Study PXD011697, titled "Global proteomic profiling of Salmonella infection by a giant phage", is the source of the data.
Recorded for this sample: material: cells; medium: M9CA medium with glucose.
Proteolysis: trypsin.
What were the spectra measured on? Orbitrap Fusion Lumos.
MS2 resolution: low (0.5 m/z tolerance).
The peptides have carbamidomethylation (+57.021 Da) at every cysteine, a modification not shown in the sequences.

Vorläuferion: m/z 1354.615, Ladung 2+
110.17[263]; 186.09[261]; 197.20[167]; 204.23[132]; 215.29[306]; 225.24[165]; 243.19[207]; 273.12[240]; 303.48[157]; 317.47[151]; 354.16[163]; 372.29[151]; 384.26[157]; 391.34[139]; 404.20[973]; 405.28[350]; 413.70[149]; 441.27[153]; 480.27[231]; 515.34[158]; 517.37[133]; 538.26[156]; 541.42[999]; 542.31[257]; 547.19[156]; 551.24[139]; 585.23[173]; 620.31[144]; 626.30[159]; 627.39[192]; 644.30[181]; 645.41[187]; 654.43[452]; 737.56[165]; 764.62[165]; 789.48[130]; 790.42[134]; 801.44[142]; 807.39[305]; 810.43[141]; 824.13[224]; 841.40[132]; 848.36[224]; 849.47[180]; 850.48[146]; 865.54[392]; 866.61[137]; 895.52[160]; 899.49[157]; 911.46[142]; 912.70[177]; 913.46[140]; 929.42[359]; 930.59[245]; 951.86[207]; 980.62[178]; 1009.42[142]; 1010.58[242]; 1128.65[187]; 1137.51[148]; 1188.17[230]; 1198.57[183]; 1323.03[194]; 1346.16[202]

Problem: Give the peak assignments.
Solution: y2 (204.23), y3 (317.47), y4 (404.20), y5 (541.42), y6 (654.43), y7 (801.44), y8 (929.42), y13(2+) (764.62), b2 (243.19), b3 (372.29), b6 (644.30), b7 (807.39), b9 (1009.42), y2-18 (186.09), y8-18 (911.46), b2-18 (225.24), b3-18 (354.16), b4-18 (441.27), b6-18 (626.30), b6-17 (627.39), b7-18 (789.48), b7-17 (790.42), a2 (215.29), immonium H (110.17), y4 isotope (405.28), y5 isotope (542.31), y8 isotope (930.59)

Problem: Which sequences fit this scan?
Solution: ELESGQYSDGDKHAFDQM(ox)LHSLGK (confidence 99%)

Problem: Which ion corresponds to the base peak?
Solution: The signal at m/z 541.42 is annotated y5: the last 5 residues (HSLGK), charge 1+.

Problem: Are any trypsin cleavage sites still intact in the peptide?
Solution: 1 in total, after K12.

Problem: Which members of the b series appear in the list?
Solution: b2, b3, b6, b7 and b9.

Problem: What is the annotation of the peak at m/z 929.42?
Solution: The ion at m/z 929.42 is y8, corresponding to the last 8 residues (QMLHSLGK), charge 1+.